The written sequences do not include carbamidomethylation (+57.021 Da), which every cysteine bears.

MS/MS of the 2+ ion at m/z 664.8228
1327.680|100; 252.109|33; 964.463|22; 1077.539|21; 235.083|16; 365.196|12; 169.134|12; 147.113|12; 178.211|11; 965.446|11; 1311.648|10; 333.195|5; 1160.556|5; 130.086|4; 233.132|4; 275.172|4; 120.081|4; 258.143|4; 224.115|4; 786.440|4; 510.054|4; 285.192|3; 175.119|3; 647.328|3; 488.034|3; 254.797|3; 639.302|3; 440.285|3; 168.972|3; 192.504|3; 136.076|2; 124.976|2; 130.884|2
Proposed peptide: NHLGPNESFWK [very likely]
PTMs: none | Formula: C61H85N17O17 | Monoisotopic mass: 1327.6309 Da | Mass error: +0.1 ppm | Matched intensity: 40% | Protein: Protein polybromo-1-like isoform X5 (LOC113494716, A0A7E5VKX7) | Location: 369-379 | Organism: Trichoplusia ni
Annotated peaks:
- F immonium, 120.081
- y1-NH3, 130.086
- y1, 147.113
- a2, 224.115
- b2-NH3, 235.083
- b2, 252.109
- y2, 333.195
- b3, 365.196
- y8, 964.463
- y9, 1077.539

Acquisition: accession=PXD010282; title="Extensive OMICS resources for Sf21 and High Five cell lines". The study's record names Spodoptera frugiperda and Trichoplusia ni. The sample: strain: High Five; material: cells; extract: tryptic peptides, high pH reversed-phase prefractionated; method: MaxQuant Andromeda peak list, HCD FTMS. Digestion was done with trypsin. Peaks come from MaxQuant's processed lists, in which most multiply charged fragments are given as 1+.